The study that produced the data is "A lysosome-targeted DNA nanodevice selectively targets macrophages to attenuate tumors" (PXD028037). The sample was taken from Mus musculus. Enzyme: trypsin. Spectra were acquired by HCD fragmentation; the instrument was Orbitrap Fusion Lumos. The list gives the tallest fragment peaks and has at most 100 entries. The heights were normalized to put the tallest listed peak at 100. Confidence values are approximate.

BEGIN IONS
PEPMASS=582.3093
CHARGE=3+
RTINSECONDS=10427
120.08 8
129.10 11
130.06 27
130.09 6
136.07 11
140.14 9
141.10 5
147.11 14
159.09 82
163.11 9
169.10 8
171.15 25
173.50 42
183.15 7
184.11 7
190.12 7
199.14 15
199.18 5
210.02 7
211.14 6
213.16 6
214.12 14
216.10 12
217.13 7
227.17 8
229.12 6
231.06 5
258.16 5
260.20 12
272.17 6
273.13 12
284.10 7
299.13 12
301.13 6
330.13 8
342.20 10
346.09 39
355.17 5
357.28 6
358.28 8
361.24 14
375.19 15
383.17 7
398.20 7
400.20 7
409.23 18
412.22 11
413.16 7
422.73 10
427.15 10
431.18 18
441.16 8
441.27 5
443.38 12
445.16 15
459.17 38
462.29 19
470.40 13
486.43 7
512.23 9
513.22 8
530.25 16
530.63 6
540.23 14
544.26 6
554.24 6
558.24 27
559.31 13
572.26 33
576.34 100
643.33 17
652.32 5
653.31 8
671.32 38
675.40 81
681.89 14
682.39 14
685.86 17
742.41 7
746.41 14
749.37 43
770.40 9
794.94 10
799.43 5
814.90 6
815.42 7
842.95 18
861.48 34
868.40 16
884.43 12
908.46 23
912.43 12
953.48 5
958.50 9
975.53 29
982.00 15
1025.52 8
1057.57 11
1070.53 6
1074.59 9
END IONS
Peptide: VN[+0.9840]DDIIVNWVNTTLK
Certainty: 0.75
Precursor neutral mass: 1743.906 Da
Interpreted peaks: y_5+ (576.34); imm(W) (159.09); y_6+ (675.40); internal N[+0.9840]DD (346.09); b_6+ (671.32); internal N[+0.9840]DDI (459.17); y_7+ (861.48); y_8+ (975.53); b_5+ (558.24); y_4+ (462.29); a_6+ (643.33); a_5+ (530.25); b_4+ (445.16); internal VN (214.12); y_3+ (361.24); y_1+ (147.11); b_5-H2O+ (540.23); y_5-NH3+ (559.31); y_2+ (260.20); internal NW-CO (273.13); b_8+ (884.43); internal NT (216.10); y_1-H2O+ (129.10); y_9-NH3+ (1057.57); y_7-NH3++ (422.73); b_4-H2O+ (427.15); internal DII (342.20); y_9+ (1074.59); y_8-NH3+ (958.50); b_7+ (770.40); b_6-H2O+ (653.31); internal II (227.17); b_3+ (330.13); internal VNW (400.20); internal NW (301.13); b_9+ (1070.53); y_14-NH3++ (814.90); internal DI (229.12); internal IV (213.16); y_1-NH3+ (130.09); internal DIIV (441.27); internal II-CO (199.18); internal N[+0.9840]D (231.06)